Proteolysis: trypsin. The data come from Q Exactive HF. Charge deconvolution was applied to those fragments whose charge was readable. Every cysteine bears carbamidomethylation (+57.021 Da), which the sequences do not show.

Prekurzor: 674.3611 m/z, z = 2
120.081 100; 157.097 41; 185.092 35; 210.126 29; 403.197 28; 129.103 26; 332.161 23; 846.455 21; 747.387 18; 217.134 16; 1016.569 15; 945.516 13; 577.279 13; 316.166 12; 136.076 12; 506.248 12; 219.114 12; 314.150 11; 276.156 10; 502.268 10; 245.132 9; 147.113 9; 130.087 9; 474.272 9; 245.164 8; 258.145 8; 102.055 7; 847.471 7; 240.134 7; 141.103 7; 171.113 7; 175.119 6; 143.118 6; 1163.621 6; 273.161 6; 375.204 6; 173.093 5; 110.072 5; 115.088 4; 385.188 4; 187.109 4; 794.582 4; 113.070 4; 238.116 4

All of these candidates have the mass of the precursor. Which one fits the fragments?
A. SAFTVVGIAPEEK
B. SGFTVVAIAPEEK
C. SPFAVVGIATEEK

C. The number of matched b and y ions is 2 for A, 2 for B and 13 for C.

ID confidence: 99%
Annotation:
102.055	imm E
120.081	imm F
129.103	y1-H2O
130.087	y1-NH3
143.118	int AV-CO
147.113	y1
157.097	a2
171.113	int AV
173.093	int AT
185.092	b2
219.114	int FA
258.145	y2-H2O
276.156	y2
314.150	b3-H2O
316.166	int PFA
332.161	b3
375.204	a4
385.188	b4-H2O
403.197	b4
474.272	a5
502.268	b5
506.248	y4
577.279	y5
747.387	y7
846.455	y8
945.516	y9
1016.569	y10
1163.621	y11